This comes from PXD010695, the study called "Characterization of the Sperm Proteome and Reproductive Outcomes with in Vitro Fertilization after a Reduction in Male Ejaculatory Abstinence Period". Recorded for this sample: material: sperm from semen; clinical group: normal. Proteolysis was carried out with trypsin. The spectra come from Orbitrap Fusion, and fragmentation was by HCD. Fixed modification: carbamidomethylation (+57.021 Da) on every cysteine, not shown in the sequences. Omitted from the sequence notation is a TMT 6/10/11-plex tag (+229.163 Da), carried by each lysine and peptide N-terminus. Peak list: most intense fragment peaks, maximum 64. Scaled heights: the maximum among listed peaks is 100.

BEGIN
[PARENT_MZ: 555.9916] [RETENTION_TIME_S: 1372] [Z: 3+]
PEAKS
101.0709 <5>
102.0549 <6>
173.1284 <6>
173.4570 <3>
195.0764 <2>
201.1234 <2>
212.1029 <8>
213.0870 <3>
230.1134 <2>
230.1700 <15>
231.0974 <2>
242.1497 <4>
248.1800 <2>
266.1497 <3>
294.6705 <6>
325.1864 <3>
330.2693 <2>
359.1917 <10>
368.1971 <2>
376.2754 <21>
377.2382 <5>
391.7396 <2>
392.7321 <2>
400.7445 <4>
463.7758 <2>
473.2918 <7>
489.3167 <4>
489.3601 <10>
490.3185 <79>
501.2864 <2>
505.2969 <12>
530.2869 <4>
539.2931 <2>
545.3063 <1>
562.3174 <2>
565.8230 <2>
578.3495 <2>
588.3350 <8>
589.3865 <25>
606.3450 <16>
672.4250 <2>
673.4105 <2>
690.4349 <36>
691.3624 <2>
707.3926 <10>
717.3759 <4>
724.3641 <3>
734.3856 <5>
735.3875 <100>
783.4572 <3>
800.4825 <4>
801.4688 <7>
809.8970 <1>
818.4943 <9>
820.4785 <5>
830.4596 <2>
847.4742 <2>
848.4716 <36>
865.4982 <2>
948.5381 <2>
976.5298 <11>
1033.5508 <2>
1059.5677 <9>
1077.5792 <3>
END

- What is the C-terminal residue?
  Lysine [K].

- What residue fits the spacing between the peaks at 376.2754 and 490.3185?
  Gap of 114.0431 observed, consistent with residue mass 114.0429 for asparagine (N).

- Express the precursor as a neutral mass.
  1664.953 Da. Working: subtract the proton mass 1.00728 from the m/z, then multiply by 3.

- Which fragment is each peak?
  y1+ = 376.2754 | y2+ = 490.3185 | y3+ = 589.3865 | y4+ = 690.4349 | y5+ = 818.4943 | b1+ = 377.2382 | b2+ = 505.2969 | b3+ = 606.3450 | b4+ = 735.3875 | b5+ = 848.4716 | b6+ = 976.5298 | b7+ = 1077.5792 | y2-NH3+ = 473.2918 | y4-H2O+ = 672.4250 | y4-NH3+ = 673.4105 | y5-H2O+ = 800.4825 | y5-NH3+ = 801.4688 | y5-H2O++ = 400.7445 | b3-H2O+ = 588.3350 | b4-H2O+ = 717.3759 | b5-H2O+ = 830.4596 | b7-H2O+ = 1059.5677 | a3+ = 578.3495 | a4+ = 707.3926 | a5+ = 820.4785 | a6+ = 948.5381 | int(TV-CO) = 173.1284 | int(TV) = 201.1234 | int(QT-H2O) = 212.1029 | int(TE-H2O) = 213.0870 | int(QT) = 230.1134 | int(TE) = 231.0974 | int(IQ) = 242.1497 | immonium Q = 101.0709 | immonium E = 102.0549 | intact tag = 230.1700

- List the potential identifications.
  FQTEIQTVNK
P(correct): 99%
Other candidates: none

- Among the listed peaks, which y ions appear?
  y1, y2, y3, y4 and y5.